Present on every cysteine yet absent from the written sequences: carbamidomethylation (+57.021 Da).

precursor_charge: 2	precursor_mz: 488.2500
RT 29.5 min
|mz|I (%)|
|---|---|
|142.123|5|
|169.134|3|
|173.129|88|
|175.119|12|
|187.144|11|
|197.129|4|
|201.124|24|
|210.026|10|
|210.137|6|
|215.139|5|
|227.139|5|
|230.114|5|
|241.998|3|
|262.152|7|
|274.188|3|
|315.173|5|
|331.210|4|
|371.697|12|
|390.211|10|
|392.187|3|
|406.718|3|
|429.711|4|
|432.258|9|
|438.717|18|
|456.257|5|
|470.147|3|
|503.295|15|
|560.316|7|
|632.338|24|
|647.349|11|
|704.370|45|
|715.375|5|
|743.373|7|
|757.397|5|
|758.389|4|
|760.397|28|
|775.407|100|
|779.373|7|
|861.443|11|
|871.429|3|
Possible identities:
  VPGTAM(+15.99)EVR [probable, 90%]
Mods: oxidation on M6
Molecular formula: C40H70N12O14S
Calculated mass: 974.4855 Da
Precursor mass error: -0.1 ppm
Share of listed intensity explained: 11%
Protein's organism: Mycobacterium tuberculosis
Neutral mass: 974.485 Da
Stretches of unproven order: G3-E7
Interpreted peaks: a2 (169.134) | y1 (175.119) | b2 (197.129) | y2 (274.188) | y8-CH4SO^2+ (406.718) | y8-H2O^2+ (429.711) | y8^2+ (438.717) | y7-CH4SO (715.375) | y7 (779.373)
Probable second peptide in the scan: SLAGSQTGVR/2 at m/z 488.27, with b2 (201.124) | y3 (331.210) | y4 (432.258) | y5 (560.316) | y6 (647.349) | y7 (704.370) | y8 (775.407)

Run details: The sample under study is from Mycobacterium tuberculosis H37Rv. Proteolysis: trypsin. The instrument was Orbitrap Eclipse.